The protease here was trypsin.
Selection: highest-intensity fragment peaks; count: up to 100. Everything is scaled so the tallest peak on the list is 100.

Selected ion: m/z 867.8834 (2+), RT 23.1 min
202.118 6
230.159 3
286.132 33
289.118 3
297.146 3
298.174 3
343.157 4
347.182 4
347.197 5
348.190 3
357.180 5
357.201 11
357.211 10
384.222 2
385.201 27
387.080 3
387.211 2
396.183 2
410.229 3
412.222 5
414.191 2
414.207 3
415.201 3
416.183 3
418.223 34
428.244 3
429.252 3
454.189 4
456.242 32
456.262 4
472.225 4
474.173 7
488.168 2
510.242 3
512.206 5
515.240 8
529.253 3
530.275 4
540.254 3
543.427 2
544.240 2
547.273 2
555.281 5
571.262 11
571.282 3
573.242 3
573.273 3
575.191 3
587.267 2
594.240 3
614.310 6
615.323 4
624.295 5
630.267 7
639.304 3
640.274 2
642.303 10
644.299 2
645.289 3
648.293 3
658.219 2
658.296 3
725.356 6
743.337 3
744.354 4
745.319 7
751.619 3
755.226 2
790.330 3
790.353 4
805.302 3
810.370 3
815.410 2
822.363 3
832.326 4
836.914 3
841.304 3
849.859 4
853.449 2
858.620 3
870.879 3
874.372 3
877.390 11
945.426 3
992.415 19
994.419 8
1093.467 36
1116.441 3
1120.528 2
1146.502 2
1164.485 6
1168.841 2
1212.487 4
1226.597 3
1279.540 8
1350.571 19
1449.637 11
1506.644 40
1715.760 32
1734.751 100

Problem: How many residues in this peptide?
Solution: Residues: 17.

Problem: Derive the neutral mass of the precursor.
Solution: Taking the proton mass 1.00728 off the m/z and then multiplying by 2 gives 1733.752 Da.

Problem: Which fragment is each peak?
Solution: 347.197 -> y3, 418.223 -> y4, 547.273 -> y5, 790.353 -> y7, 877.390 -> y8, 992.415 -> y9, 1093.467 -> y10, 1164.485 -> y11, 1279.540 -> y12, 640.274 -> y12²⁺, 1350.571 -> y13, 1449.637 -> y14, 1506.644 -> y15, 810.370 -> y16²⁺, 385.201 -> b4, 456.242 -> b5, 571.282 -> b6, 642.303 -> b7, 945.426 -> b10, 529.253 -> y5-H2O, 658.296 -> y6-NH3, 1146.502 -> y11-H2O, 745.319 -> y15-NH3²⁺, 624.295 -> b7-H2O, 725.356 -> b8-H2O, 357.211 -> a4

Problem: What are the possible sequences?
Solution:
1. DIGVADATDSDQEAAEK [secure]

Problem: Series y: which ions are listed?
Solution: y3, y4, y5, y7, y8, y9, y10, y11, y12, y13, y14, y15 and y16.

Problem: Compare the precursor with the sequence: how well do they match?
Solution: The computed m/z is 867.8869; the error is therefore -4.0 ppm.

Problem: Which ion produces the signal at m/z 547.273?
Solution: m/z 547.273 is assigned as y5, that is, the last 5 residues (EAAEK), charge 1+.